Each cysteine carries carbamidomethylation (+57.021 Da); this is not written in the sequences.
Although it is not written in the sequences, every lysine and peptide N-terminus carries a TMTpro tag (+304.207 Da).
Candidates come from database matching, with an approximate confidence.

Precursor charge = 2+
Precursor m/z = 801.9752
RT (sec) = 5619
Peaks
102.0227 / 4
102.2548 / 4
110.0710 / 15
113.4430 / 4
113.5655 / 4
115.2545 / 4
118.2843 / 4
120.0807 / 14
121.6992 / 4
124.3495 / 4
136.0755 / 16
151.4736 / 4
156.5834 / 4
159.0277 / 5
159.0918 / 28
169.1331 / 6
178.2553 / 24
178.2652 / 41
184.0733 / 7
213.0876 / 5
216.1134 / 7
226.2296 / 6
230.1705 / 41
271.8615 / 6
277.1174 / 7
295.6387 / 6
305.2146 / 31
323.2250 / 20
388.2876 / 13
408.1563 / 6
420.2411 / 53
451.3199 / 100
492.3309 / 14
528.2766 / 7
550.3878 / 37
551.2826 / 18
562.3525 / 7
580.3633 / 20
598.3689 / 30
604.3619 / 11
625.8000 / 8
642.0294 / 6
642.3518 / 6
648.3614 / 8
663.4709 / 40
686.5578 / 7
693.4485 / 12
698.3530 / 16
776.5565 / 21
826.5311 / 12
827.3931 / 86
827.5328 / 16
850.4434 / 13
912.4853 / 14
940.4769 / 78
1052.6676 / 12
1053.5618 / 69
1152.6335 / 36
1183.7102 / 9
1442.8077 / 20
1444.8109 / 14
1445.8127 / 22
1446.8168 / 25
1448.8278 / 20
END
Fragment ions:
451.3199	y1
550.3878	y2
663.4709	y3
776.5565	y4
1052.6676	y6
1183.7102	y7
420.2411	b1
551.2826	b2
698.3530	b3
827.3931	b4
940.4769	b5
1053.5618	b6
1152.6335	b7
912.4853	a5
277.1174	FE internal
408.1563	MFE internal
120.0807	imm(F)
305.2146	intact tag
Peptide: DMFEILVK
Match confidence: confident, 99%
Mods: only the fixed ones
Chemical formula: C62[13C]14H125N11[15N]4O19S
Monoisotopic mass: 1601.9348 Da
Precursor error: +0.7 ppm
Backbone bonds with an ion: 7 of 7
Neutral mass: 1601.936 Da
Residues whose order the peaks leave open: none

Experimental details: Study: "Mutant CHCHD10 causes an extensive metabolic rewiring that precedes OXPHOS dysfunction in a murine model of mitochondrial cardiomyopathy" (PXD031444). Sample from Mus musculus. Recorded for this sample: material: heart. enzyme=trypsin. Instrument: Orbitrap Fusion Lumos, HCD.